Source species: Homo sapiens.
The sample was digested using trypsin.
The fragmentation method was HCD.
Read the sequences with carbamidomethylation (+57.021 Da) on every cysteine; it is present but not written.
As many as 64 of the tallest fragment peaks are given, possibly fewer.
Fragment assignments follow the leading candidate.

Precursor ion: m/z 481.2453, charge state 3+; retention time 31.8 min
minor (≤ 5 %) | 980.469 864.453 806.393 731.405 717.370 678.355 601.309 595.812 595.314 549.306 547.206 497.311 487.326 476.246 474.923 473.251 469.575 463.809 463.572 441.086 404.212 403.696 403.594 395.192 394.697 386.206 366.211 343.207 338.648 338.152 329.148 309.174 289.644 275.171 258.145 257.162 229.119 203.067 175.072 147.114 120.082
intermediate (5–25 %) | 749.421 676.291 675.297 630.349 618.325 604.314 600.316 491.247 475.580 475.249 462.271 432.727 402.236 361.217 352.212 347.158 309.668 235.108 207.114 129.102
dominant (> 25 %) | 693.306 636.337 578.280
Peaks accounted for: y6 693.306, b6 636.337, y5 578.280, a2 207.114, y4 491.247, b6-H2O 618.325, y11++ 604.314, y6-H2O 675.297, b2 235.108, b8++ 432.727, y1-H2O 129.102, b7 749.421, y6++ 347.158, internal KVSS 402.236, b4 462.271, b6-H2O++ 309.668, y5++ 289.644, b5 549.306, y2 275.171, y6-H2O++ 338.152, b8 864.453, internal DS 203.067, internal ID 229.119, y3 404.212, y3-H2O 386.206, y2-H2O 257.162, internal SS 175.072, y6-NH3++ 338.648, imm. F 120.082, y2-NH3 258.145, y11-H2O++ 595.314, y1 147.114, b7-H2O 731.405, y7++ 403.696, b9++ 476.246, y7 806.393, y7-NH3++ 395.192, y7-H2O++ 394.697, b7-H2O++ 366.211
Ranking:
1) SFKVSSIDSSEQK | firm
Modified residues: none
Elemental formula: C61H100N16O24
Monoisotopic mass: 1440.7096 Da
Error: +3.1 ppm
Share of listed intensity explained: 80%
Cleavages seen: 10 of 12
Source protein: Rho GTPase-activating protein 12 (ARHGAP12, Q8IWW6)
Residues whose order the peaks leave open: S1-F2, K3-V4